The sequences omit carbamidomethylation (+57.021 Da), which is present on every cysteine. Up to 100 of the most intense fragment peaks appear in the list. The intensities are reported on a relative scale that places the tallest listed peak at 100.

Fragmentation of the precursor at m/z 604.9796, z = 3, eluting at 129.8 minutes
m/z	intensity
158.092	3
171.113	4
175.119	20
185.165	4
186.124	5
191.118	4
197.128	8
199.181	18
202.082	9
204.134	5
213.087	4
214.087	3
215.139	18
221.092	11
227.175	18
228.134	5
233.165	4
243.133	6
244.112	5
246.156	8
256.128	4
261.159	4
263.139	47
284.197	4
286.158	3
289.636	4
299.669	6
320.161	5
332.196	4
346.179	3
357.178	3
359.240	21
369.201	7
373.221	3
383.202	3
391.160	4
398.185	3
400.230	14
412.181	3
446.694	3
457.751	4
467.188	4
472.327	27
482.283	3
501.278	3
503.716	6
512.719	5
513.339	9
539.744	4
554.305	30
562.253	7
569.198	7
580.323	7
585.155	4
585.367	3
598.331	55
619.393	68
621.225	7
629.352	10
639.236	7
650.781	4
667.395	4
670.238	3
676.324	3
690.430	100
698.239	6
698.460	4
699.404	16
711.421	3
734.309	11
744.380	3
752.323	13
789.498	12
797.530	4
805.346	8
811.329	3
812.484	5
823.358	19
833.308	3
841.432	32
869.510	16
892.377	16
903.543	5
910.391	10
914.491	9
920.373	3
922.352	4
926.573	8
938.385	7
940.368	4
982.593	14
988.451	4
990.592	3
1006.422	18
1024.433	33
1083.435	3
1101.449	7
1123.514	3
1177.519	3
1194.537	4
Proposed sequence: EEAHGDLASNVAFLLAR
How sure: 99%
Not ruled out: none
Chemical formula: C79H125N23O26 | Backbone bonds with an ion: 12 of 16 | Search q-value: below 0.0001 | Source protein: Arginine--tRNA ligase (argS, O67068) | Location: 31-47 | Species: Aquifex aeolicus | Order taken from the database: E1-H4, G5-D6
Peak annotations: 690.430 = y6+, 619.393 = y5+, 1024.433 = b10+, 472.327 = y4+, 359.240 = y3+, 175.119 = y1+, 823.358 = b8+, 199.181 = internal LL-CO, 227.175 = internal LL, 1006.422 = b10-H2O+, 892.377 = b9-H2O+, 752.323 = b7+, 789.498 = y7+, 734.309 = b7-H2O+, 910.391 = b9+, 202.082 = internal SN, 805.346 = b8-H2O+, 246.156 = y2+, 621.225 = b6-H2O+, 639.236 = b6+, 562.253 = b11++, 503.716 = b10-H2O++, 903.543 = y8+, 512.719 = b10++, 171.113 = internal VA, 233.165 = internal FL-CO, 261.159 = internal FL, 1194.537 = b12+, 467.188 = b4+, 332.196 = internal AFL, 446.694 = b9-H2O++, 158.092 = y1-NH3+, 357.178 = internal GDLA, 412.181 = b8++, 1177.519 = b12-NH3+
Probable co-eluting peptide: YGVLNEFM[Oxidation]PDFLGHR (3+, m/z 604.29): 221.092 = b2+, 320.161 = b3+, 369.201 = y3+, 482.283 = y4+, 629.352 = y5+, 744.380 = y6+, 841.432 = y7+

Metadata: The sample originates from Aquifex aeolicus. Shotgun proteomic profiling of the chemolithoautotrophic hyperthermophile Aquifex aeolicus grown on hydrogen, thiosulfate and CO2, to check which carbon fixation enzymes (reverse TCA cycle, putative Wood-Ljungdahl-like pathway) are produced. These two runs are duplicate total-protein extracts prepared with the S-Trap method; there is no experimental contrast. The sample: strain: VF5; material: cells; medium: SME mineral medium with thiosulfate under H2/CO2; time: late exponential phase; extract: total protein extract (5% SDS), S-Trap digestion. The enzyme used for digestion was trypsin. Fragmentation by HCD; spectra measured on Q Exactive.